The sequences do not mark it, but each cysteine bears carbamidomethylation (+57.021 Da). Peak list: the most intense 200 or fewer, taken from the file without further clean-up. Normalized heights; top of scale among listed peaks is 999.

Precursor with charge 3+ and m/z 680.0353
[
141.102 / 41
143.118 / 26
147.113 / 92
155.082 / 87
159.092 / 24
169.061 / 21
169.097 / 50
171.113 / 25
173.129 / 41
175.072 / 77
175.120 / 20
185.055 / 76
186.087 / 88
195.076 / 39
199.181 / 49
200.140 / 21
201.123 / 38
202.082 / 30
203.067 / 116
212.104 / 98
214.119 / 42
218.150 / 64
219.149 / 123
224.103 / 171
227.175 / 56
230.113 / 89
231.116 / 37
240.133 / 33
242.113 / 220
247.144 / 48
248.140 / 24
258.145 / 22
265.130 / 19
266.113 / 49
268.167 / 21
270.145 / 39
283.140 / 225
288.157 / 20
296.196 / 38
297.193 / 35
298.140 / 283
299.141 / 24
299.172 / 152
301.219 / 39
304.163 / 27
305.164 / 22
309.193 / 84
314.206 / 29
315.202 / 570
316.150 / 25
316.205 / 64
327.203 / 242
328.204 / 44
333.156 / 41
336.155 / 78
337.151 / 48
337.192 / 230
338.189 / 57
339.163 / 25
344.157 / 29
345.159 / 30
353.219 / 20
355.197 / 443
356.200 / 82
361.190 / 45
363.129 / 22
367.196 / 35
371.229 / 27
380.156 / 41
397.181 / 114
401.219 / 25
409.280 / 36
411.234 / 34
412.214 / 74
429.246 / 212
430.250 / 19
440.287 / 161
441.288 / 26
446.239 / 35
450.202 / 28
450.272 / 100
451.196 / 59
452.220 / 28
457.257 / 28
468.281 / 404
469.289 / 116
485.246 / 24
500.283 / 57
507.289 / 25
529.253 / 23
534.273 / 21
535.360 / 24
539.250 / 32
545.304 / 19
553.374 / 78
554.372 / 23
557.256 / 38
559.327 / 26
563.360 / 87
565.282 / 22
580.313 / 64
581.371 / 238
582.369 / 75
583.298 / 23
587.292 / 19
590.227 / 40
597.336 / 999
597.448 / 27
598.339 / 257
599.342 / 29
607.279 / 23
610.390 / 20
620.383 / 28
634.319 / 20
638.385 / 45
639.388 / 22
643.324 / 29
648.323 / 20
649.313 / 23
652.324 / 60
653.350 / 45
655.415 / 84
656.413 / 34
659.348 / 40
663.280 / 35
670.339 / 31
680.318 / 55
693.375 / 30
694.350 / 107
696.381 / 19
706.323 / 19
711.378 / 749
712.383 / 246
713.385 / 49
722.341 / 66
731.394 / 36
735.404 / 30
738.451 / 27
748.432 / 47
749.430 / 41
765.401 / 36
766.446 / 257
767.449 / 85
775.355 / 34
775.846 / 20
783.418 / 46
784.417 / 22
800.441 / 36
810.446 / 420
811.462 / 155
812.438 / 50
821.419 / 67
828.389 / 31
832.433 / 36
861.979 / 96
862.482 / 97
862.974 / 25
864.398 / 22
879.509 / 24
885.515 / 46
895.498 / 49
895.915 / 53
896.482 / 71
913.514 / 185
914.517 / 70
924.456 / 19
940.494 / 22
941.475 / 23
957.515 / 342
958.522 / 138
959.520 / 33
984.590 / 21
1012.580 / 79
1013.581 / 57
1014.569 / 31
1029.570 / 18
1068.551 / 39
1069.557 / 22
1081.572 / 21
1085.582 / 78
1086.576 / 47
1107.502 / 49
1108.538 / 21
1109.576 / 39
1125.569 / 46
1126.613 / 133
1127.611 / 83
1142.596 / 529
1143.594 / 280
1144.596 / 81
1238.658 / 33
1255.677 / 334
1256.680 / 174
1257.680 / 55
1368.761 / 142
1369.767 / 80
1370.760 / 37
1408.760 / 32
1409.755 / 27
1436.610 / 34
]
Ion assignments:
- y1 +K, 147.113
- y2 +A, 218.150
- y3 +P, 315.202
- y4 +N, 429.246
- y5 +A, 500.283
- y6 +P, 597.336
- y6++, 299.172
- y7 +N, 711.378
- y8 +V, 810.446
- y9 +F, 957.515
- y10 +Q, 1085.582
- y11 +G, 1142.596
- y12 +L, 1255.677
- y13 +I, 1368.761
- y17++, 861.979
- b2 +DS, 203.067
- b3 +I, 316.150
- b6 +PGS, 557.256
- b7 +I, 670.339
- b8 +I, 783.418
- y2-H2O, 200.140
- y2-NH3, 201.123
- y3-H2O, 297.193
- y4-H2O, 411.234
- y6-NH3, 580.313
- y7-NH3, 694.350
- y9-NH3, 940.494
- y10-NH3, 1068.551
- y11-NH3, 1125.569
- y12-NH3, 1238.658
- b2-H2O, 185.055
- b3-H2O, 298.140
- b6-H2O, 539.250
- b7-H2O, 652.324
- a2, 175.072
- a3, 288.157
- internal PA-CO, 141.102
- internal LG-CO, 143.118
- internal PG, 155.082
- internal PA, 169.097
- internal LG, 171.113
- internal GQ, 186.087
- internal II-CO, 199.181
- internal NP, 212.104
- internal VN, 214.119
- internal FV-CO, 219.149
- internal PGS-H2O, 224.103
- internal II, 227.175
- internal GSI-H2O, 240.133
- internal PGS, 242.113
- internal FV, 247.144
- internal GSI, 258.145
- internal IPG, 268.167
- internal NPA, 283.140
- internal SII-H2O, 296.196
- internal SII, 314.206
- internal GQF, 333.156
- internal SIPG, 355.197
- internal FVN, 361.190
- internal GSII, 371.229
- internal NPAN, 397.181
- internal LGQF, 446.239
- internal PGSII, 468.281
- b3-H2O iso1, 299.141
- y3 iso1, 316.205
- internal SIPG iso1, 356.200
- y4 iso1, 430.250
- internal PGSII iso1, 469.289
- y6 iso1, 598.339
- y6 iso2, 599.342
- y7 iso1, 712.383
- y7 iso2, 713.385
- b8 iso1, 784.417
- y17++ iso1, 862.482
- y9 iso1, 958.522
- y9 iso2, 959.520
- y10-NH3 iso1, 1069.557
- y11 iso1, 1143.594
- y11 iso2, 1144.596
- y12 iso1, 1256.680
- y12 iso2, 1257.680
- y13 iso1, 1369.767
- y13 iso2, 1370.760
Matches:
#1 DSIPGSIILGQFVNPANPAK	99%
Formula: C92H148N24O28 | Calculated mass: 2037.0895 Da | Error: -2.7 ppm | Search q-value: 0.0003 | Protein match: Cysteine synthase (cysK, D8DV72) | Position in protein: 137-156 | Organism: Segatella baroniae | Observed mass: 2037.084 Da

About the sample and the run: Derived from Segatella baroniae B14. Prevotella bryantii B14 was grown anaerobically with or without monensin (ethanol vehicle control) and sampled over 72 h for label-free proteomics. The design compares monensin-treated and control cultures across time points, with triplicate cultures. The sample: strain: B14; material: cells; medium: M2-B. Digestion: trypsin. Acquired on Q Exactive HF with HCD.